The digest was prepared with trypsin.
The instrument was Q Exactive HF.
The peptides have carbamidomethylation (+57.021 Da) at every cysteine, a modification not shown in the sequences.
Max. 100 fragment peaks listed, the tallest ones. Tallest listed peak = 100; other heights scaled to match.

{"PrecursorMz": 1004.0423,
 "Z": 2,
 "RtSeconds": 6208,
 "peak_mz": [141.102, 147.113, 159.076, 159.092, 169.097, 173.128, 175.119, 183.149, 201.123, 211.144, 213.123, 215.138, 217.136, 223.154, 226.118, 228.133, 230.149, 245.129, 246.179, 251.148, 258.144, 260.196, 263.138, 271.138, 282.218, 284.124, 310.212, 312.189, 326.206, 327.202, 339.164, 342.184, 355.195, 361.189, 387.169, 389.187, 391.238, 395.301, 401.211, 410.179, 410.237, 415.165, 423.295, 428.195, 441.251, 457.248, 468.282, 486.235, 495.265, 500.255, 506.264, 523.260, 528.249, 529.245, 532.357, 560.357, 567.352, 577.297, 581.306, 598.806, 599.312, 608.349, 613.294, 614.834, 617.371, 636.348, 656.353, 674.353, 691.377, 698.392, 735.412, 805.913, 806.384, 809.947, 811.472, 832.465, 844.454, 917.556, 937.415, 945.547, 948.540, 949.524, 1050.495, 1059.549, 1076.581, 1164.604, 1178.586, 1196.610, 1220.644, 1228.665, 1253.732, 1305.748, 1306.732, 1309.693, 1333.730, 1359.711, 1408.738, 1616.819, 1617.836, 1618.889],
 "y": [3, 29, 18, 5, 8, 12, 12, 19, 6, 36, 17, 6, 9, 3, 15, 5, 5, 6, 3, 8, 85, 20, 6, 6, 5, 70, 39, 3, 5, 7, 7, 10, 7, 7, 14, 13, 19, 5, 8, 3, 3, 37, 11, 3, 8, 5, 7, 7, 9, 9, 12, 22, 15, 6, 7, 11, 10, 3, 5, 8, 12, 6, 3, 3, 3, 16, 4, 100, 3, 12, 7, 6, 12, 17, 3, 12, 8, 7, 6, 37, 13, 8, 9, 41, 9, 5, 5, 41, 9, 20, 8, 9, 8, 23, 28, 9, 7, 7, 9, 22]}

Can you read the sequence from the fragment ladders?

The precursor at m/z 1004.0423, charge 2+, has a neutral mass of 2006.070 Da.

y series, read from the C-terminus, beginning at water plus a proton (19.018):
y1 147.113: +128.095 = K
y2 260.196: +113.083 = L/I
y3 391.238: +131.042 = M
y4 506.264: +115.026 = D
y5 577.297: +71.033 = A
y6 674.353: +97.056 = P
y8 844.454: +170.101 = possibly A + V, or G + L/I
y? 1059.549: +215.095 = possibly N + T, or Q + S
y? 1196.610: +137.061 = H
y? 1309.693: +113.083 = L/I
y? 1618.889: +309.196 = unidentified residues
Step from the last y ion to MH+: 388.19 = unidentified residues

Starting from a proton (1.007), the b series reads from the N-terminus:
b2 159.076: +158.069 = possibly A + S, or G + T
b3 258.144: +99.068 = V
b4 389.187: +131.043 = M
b5 486.235: +97.048 = P
b6 599.312: +113.077 = L/I
b7 698.392: +99.080 = V
b8 811.472: +113.080 = L/I
b9 948.540: +137.068 = H
b? 1220.644: +272.104 = unidentified residues
b? 1333.730: +113.086 = L/I

b 1220.644 plus y 844.454 differs from the neutral mass plus two protons by 57.01 = G

Sequence with mass gaps: <gap 158.069>VMPLVLH<gap 215.095>GLPADMLK. L = Leu or Ile.

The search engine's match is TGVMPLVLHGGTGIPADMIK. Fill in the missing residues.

- TG: calculated 158.069, observed 158.069
- GGT: calculated 215.091, observed 215.095
The whole peptide comes to 2006.069 Da, against 2006.070 measured.

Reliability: almost certain, 99%
Matched peaks:
y6	674.353
b3	258.144
internal PAD	284.124
y11	1059.549
y12	1196.610
internal PLV	310.212
internal PADM	415.165
internal PL	211.144
y1	147.113
b14	1333.730
y13	1309.693
y16	1618.889
y2	260.196
y3	391.238
internal PL-CO	183.149
b2	159.076
y16++	809.947
internal PADMI	528.249
b9	948.540
b4	389.187
b7	698.392
b6	599.312
y4	506.264
internal PLVLH	560.357
internal PLVL	423.295
internal MPL	342.184
b17 isotope	1617.836
b13	1220.644
internal MI-CO	217.136
internal PA	169.097
y8	844.454
internal LH	251.148
y12++	598.806
internal VMPL	441.251
b17	1616.819
a4	361.189
y14	1408.738
b5	486.235
internal MI	245.129
y12-H2O	1178.586
a3	230.149
b6-H2O	581.306
y6-H2O	656.353
b8	811.472
internal PA-CO	141.102
internal LH-CO	223.154
y5	577.297